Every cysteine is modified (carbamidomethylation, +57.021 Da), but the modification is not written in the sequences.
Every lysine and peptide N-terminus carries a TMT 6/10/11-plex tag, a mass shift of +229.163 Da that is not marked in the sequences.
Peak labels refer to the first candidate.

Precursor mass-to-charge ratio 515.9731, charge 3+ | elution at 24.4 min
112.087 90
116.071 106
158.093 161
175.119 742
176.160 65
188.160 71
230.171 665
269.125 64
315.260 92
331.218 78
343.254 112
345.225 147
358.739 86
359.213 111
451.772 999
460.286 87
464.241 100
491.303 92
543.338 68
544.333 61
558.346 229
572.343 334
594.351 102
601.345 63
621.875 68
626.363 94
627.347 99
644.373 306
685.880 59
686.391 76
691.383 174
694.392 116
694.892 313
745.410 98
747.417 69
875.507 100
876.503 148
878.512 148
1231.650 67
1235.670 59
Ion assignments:
y1 +R	175.119
y5	644.373
y8^2 +KAD	594.351
b1 +E	359.213
b2^2 +K	358.739
b4^2 +AD	451.772
b6^2 +QL	572.343
b7^2 +V	621.875
y1-NH3	158.093
y5-H2O	626.363
y5-NH3	627.347
a1	331.218
internal KAD	544.333
R-NH3 immonium	112.087
intact tag	230.171
Proposed peptides: {"EKADQLVER": "99%"}
PTMs: only the fixed ones
Precursor mass error: +3.0 ppm
Explained intensity: 59%
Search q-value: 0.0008
From protein: Dystonin (Dst, Q91ZU6)
Location: 1261-1269
Neutral mass: 1544.897 Da

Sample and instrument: The origin of the sample is Mus musculus. Sample conditions: strain: C57BL/6 background; material: tibialis anterior muscle; health: mixed: healthy and Duchenne muscular dystrophy models; time: 80 weeks of age; multiplexed genotypes: wild type, mdx, mdx52 (3 mice each); fraction: IEF fraction 59. Digested with trypsin. The peptide ions were fragmented by HCD; the mass spectrometer was Q Exactive.